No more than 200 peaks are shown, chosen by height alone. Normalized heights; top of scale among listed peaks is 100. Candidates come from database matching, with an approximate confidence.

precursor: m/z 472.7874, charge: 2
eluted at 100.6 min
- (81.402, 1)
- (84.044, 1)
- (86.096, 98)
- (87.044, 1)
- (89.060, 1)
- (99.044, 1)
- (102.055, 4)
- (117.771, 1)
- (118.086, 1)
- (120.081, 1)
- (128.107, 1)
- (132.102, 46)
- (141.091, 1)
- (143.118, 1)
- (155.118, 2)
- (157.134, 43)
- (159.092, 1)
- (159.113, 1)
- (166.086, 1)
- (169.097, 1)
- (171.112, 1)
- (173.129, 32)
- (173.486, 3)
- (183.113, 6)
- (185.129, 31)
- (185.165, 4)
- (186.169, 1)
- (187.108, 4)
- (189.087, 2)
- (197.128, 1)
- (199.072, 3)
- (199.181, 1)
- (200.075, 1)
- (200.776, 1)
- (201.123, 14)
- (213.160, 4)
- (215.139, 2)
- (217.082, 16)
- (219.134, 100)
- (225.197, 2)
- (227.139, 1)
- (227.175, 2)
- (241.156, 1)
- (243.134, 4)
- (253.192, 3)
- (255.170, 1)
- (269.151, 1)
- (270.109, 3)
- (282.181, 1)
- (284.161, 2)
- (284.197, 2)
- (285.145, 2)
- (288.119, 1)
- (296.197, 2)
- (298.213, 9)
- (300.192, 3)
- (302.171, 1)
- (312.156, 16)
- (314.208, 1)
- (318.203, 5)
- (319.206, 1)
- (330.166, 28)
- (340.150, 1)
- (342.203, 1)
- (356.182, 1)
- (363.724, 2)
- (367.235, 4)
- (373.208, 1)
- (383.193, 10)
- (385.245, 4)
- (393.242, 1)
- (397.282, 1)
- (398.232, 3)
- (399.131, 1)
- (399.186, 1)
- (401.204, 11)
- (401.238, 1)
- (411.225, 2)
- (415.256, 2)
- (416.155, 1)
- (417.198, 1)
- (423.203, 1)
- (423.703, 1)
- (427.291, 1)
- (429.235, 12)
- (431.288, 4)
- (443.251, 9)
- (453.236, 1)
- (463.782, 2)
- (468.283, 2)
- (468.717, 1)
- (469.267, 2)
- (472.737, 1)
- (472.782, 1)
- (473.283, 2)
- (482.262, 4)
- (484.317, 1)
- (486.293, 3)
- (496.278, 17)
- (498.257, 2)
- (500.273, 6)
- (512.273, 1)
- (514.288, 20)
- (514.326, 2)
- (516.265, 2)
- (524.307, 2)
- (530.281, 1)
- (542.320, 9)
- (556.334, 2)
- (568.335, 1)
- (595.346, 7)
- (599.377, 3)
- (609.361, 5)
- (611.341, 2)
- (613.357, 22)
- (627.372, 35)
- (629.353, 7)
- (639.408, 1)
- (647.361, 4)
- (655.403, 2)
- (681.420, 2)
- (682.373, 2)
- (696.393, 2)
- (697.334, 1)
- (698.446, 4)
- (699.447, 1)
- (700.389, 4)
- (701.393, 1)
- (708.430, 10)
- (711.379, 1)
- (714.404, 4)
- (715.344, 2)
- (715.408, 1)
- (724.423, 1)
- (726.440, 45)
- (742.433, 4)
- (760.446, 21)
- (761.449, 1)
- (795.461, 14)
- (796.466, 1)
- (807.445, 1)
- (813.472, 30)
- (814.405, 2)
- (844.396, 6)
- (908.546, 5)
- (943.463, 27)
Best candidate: AIISELVSI
Confidence: near certain
Matched intensity: 74%; Taxon: Homo sapiens
Fragment assignments: y2 = 219.134, L/I immonium = 86.096, y1 = 132.102, b7 = 726.440, a2 = 157.134, b6 = 627.372, b2 = 185.129, b8 = 813.472, internal-ISE = 330.166, y7 = 760.446, b5 = 514.288, b5-H2O = 496.278, internal-ISE-H2O = 312.156, internal-SE = 217.082, b8-H2O = 795.461, y2-H2O = 201.123, internal-SELV = 429.235, b7-H2O = 708.430, b3 = 298.213, y5-H2O = 542.320, internal-IISE = 443.251, y6-H2O = 629.353, y3 = 318.203, b6-H2O = 609.361, b4-H2O = 367.235, a7 = 698.446, y7-H2O = 742.433, internal-LV = 213.160, y6 = 647.361, internal-EL = 243.134, b4 = 385.245, internal-LV-CO = 185.165, E immonium = 102.055, internal-VS = 187.108, y4 = 431.288, a5 = 486.293, internal-SE-H2O = 199.072, a6 = 599.377, y3-H2O = 300.192, internal-SE-CO = 189.087, internal-EL-CO = 215.139, internal-IIS-H2O = 296.197, internal-II = 227.175, prec-H2O^2 = 463.782, internal-II-CO = 199.181, internal-ELV = 342.203, internal-VS-CO = 159.113, y7 M+1 = 761.449, internal-IIS = 314.208, internal-VS-H2O = 169.097, E-H2O immonium = 84.044, a7 M+1 = 699.447, internal-LV-CO M+1 = 186.169, internal-SE-H2O M+1 = 200.075, y3 M+1 = 319.206, b8-H2O M+1 = 796.466

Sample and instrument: The sample was obtained from Homo sapiens. The sample: run type: fraction series; strain: SK-N-MC expressing HLA-A*02:01; material: cells; health: Ewing sarcoma; treatment: untreated; extract: HLA class I peptides (bb7.2 immunoprecipitation); fraction: 5. No digest: the peptides were measured without adding a protease. Spectra were acquired on Orbitrap Fusion.